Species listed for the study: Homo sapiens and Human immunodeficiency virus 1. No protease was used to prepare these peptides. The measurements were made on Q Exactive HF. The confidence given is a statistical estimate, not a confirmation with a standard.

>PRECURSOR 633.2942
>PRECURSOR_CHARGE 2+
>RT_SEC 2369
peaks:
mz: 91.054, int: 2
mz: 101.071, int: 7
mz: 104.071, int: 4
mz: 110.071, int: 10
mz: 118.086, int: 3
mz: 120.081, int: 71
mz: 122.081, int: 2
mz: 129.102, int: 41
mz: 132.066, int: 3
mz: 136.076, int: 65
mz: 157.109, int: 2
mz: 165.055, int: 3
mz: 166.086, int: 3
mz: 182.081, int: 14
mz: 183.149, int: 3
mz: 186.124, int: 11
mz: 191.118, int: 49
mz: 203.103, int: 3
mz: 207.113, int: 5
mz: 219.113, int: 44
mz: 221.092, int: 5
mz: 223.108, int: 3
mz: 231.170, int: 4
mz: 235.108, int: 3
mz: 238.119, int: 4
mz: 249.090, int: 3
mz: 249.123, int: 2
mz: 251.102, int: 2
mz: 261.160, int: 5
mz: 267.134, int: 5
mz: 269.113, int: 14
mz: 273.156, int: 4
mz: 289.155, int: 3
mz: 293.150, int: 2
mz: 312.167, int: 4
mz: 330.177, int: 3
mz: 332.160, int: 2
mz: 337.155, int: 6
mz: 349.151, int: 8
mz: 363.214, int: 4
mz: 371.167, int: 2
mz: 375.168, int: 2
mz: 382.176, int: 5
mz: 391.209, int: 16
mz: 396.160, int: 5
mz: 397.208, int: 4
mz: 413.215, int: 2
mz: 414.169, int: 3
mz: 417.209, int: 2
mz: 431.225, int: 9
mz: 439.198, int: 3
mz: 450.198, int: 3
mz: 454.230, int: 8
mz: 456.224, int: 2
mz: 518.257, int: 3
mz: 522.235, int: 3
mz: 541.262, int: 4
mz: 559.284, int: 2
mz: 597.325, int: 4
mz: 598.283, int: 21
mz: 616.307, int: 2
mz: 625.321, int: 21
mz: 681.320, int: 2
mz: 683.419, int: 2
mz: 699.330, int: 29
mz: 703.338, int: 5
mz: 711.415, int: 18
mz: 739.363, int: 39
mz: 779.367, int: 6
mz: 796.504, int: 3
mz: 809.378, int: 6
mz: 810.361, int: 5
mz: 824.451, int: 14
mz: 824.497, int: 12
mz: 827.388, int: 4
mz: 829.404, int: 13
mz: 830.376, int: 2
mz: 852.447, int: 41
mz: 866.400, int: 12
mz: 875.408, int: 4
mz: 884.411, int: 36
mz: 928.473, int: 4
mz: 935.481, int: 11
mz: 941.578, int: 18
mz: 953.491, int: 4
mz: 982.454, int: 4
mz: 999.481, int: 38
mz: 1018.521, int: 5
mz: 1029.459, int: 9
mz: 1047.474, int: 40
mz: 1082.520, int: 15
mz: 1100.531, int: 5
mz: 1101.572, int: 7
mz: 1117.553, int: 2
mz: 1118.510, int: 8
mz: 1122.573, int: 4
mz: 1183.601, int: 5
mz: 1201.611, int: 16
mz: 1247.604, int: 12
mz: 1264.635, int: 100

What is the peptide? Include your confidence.
FAYGQTGSGKSY
Estimated confidence: 0.99

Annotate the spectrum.
101.071: imm. Q, 120.081: imm. F, 136.076: imm. Y, 182.081: y1, 186.124: int. GK, 191.118: a2, 207.113: int. AY-CO, 219.113: b2, 221.092: int. YG, 235.108: int. AY, 251.102: y2-H2O, 269.113: y2, 273.156: int. SGK, 330.177: int. GSGK, 349.151: int. YGQ, 382.176: b3, 397.208: y3, 439.198: b4, 450.198: int. YGQT, 454.230: y4, 541.262: y5, 598.283: y6, 681.320: y7-H2O, 699.330: y7, 809.378: y8-H2O, 810.361: y8-NH3, 827.388: y8, 866.400: y9-H2O, 884.411: y9, 1029.459: y10-H2O, 1047.474: y10, 1118.510: y11
Apparently also in the isolation window: RAYPHNLM[Oxidation]TF, charge 2, m/z 633.31; its peaks: 166.086: y1, 267.134: y2, 391.209: b3, 414.169: y3, 625.321: b5, 739.363: b6, 852.447: b7, 875.408: y7, 999.481: b8, 1100.531: b9